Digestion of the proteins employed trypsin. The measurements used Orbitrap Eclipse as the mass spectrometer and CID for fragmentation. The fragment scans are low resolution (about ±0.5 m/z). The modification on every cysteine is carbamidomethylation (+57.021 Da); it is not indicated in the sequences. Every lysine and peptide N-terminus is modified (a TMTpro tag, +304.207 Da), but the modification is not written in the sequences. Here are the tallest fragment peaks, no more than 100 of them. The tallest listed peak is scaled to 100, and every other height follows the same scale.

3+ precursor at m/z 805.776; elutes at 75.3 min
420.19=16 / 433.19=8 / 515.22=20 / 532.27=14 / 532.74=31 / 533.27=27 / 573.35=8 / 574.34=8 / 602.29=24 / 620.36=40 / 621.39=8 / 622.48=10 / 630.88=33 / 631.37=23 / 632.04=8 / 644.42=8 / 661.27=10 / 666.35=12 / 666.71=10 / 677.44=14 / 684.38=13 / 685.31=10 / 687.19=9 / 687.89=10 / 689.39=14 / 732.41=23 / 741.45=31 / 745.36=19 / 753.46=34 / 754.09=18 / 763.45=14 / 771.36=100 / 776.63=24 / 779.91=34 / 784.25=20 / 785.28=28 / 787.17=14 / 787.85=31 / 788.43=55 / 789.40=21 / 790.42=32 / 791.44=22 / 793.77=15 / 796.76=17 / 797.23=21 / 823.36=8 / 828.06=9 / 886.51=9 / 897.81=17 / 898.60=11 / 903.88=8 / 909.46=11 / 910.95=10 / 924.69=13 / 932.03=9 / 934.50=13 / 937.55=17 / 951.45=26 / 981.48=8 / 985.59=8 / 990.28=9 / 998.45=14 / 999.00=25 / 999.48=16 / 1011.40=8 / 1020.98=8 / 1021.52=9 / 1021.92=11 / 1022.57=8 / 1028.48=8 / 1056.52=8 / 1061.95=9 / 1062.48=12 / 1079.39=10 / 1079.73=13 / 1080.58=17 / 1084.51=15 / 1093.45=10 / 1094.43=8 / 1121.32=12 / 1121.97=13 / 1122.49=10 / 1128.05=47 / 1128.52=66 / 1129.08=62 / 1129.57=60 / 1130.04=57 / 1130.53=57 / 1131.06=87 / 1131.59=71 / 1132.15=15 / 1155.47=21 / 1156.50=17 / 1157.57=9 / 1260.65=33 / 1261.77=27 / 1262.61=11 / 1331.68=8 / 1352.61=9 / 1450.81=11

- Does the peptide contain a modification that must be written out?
  No modification to report.

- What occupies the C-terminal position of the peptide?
  Arginine, R.

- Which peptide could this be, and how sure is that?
  DEAGLFFAPSKEPTAAR (0.99)

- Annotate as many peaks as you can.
  620.36 (b3), 1260.65 (y9), 630.88 (y9(2+)), 790.42 (b5), 1261.77 (y9 isotope), 602.29 (b3-H2O), 1155.47 (b8), 515.22 (y5), 1156.50 (b8 isotope), 937.55 (b6), 420.19 (b1), 999.48 (b13(2+)), 1084.51 (b7), 677.44 (b4), 998.45 (y16(2+)), 666.35 (y10(2+) or y16(3+)), 1121.32 (b16(2+)), 886.51 (b11(2+)), 644.42 (y6), 621.39 (b3 isotope), 1056.52 (a7), 1331.68 (y10)

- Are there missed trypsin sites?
  1, on the C-terminal side of K11.

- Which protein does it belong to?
  Transcriptional regulator WhiB (whiB, A0ABY3WJY3), residues 38 to 54.

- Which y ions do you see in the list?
  y5, y6, y9, y10 and y16.

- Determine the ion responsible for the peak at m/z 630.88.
  The ion at m/z 630.88 is y9(2+), corresponding to the last 9 residues (PSKEPTAAR), charge 2+.